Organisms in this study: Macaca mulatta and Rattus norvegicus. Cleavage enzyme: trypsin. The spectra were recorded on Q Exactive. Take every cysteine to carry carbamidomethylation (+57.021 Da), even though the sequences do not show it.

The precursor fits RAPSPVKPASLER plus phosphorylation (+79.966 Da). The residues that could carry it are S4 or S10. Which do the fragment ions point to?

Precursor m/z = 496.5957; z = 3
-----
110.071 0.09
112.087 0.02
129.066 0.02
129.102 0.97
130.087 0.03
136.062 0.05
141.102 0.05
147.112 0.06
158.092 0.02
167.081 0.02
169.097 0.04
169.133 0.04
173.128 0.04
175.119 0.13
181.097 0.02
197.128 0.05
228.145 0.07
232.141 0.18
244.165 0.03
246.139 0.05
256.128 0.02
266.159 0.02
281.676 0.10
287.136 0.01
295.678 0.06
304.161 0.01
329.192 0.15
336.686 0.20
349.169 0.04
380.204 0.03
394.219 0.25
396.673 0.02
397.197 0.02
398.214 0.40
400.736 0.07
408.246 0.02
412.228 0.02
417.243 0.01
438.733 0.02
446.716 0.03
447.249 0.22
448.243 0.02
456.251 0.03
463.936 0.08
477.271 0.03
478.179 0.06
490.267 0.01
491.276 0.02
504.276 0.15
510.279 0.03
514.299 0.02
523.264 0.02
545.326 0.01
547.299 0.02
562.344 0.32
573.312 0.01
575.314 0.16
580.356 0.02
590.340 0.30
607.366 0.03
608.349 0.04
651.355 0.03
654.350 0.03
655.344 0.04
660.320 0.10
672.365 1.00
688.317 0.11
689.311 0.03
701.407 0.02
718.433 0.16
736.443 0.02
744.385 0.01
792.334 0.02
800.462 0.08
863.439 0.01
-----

Compatible with y6++ at 336.686, y5 at 575.314 and y6 at 672.365: S4. Not compatible: S10. Assigned site S4: RAPS(+79.97)PVKPASLER.

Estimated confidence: confident, 99%
Fragment annotation: {"imm R-NH3": 112.09, "int(AP-CO)": 141.10, "y1-NH3": 158.09, "int(AP)": 169.10, "int(PV-CO)": 169.13, "y1": 175.12, "int(PV)": 197.13, "b2": 228.15, "b5-H3PO4++": 246.14, "int(PAS)": 256.13, "y2-NH3": 287.14, "y2": 304.16, "y6++": 336.69, "b4-H3PO4": 394.22, "y7++": 400.74, "b8-H3PO4++": 408.25, "y3": 417.24, "precursor-H3PO4+++": 463.94, "b5-H3PO4": 491.28, "y4": 504.28, "y5": 575.31, "b6-H3PO4": 590.34, "b12-H3PO4++": 608.35, "y6-H2O": 654.35, "y6-NH3": 655.34, "a6": 660.32, "y6": 672.37, "b6": 688.32, "b7-H3PO4": 718.43, "precursor++": 744.39, "y7": 800.46}